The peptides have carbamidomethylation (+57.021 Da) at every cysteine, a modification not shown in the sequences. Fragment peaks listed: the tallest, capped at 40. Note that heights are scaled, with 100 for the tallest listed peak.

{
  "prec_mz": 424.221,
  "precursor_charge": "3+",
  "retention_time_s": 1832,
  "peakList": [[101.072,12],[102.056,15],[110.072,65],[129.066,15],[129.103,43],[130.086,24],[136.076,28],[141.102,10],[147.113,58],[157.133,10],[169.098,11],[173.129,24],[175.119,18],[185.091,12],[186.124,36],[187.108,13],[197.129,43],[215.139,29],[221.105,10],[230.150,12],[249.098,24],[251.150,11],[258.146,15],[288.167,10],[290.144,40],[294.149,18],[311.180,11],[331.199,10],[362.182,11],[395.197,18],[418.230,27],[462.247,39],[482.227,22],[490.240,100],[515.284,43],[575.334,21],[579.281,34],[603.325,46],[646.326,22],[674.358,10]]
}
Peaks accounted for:
147.113: y1 +K
294.149: y2 +M(ox)
395.197: y3 +T
482.227: y4 +S
579.281: y5 +P
290.144: y5^2
129.103: y1-H2O
130.086: y1-NH3
230.150: y2-CH4SO
331.199: y3-CH4SO
418.230: y4-CH4SO
515.284: y5-CH4SO
258.146: y5-CH4SO^2
490.240: b4-H2O
603.325: b5-H2O
674.358: b6-H2O
102.056: a1
215.139: a2
141.102: int AP-CO
169.098: int AP
185.091: int PS
251.150: int HL
101.072: immonium Q
110.072: immonium H
Top hit: EIQHLAPSTM(ox)K
Probability: 99%
Could also be: none in contention
Modifications: oxidation on M10 | Elemental formula: C54H91N15O18S | Monoisotopic mass: 1269.6387 Da | Cleavages seen: 5 of 10 | Source protein: Actin (act-5, O45815) | Position in protein: 316-326 | Organism: Caenorhabditis elegans | Neutral mass: 1269.641 Da | Order not shown by the fragments: E1-A6

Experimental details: The study's record names Caenorhabditis elegans and Homo sapiens. The proteins underwent trypsin digestion. Note that the data were acquired on Q Exactive HF with HCD fragmentation.